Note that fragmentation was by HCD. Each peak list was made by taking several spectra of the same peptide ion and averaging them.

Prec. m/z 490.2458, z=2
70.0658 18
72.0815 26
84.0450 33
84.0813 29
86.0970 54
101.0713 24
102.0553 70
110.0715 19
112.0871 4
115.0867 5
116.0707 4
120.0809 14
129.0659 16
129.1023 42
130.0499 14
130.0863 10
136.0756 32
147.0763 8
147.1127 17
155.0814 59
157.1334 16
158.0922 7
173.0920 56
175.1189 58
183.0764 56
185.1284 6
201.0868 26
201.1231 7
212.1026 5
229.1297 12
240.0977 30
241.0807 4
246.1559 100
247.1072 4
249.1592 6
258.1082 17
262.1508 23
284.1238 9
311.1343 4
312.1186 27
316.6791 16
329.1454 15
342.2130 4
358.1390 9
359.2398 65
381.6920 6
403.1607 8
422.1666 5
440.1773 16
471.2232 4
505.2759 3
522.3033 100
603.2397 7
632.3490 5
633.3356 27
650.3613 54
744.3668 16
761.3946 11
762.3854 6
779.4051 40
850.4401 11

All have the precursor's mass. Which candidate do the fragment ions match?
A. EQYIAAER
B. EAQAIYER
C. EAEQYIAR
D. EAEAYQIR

Choice C (EAEQYIAR).

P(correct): 99%
Identified fragments: y1 175.1189, y2 246.1559, y3 359.2398, y4 522.3033, y5 650.3613, y6 779.4051, y7 850.4401, b2 201.0868, y1-NH3 158.0922, y2-NH3 229.1297, y3-NH3 342.2130, y4-NH3 505.2759, y5-NH3 633.3356, y6-H2O 761.3946, y6-NH3(2+) 381.6920, b2-H2O 183.0764, b3-H2O 312.1186, b4-H2O 440.1773, b5-H2O 603.2397, a1 102.0553, a2 173.0920, int(IA-CO) 157.1334, int(IA) 185.1284, int(EQ-H2O) 240.0977, int(EQ) 258.1082, int(AEQ-H2O) 311.1343, int(AEQ) 329.1454, immonium E-H2O 84.0450, immonium L/I 86.0970, immonium Q 101.0713, immonium R-NH3 112.0871, immonium Y 136.0756, y6-H2O+i 762.3854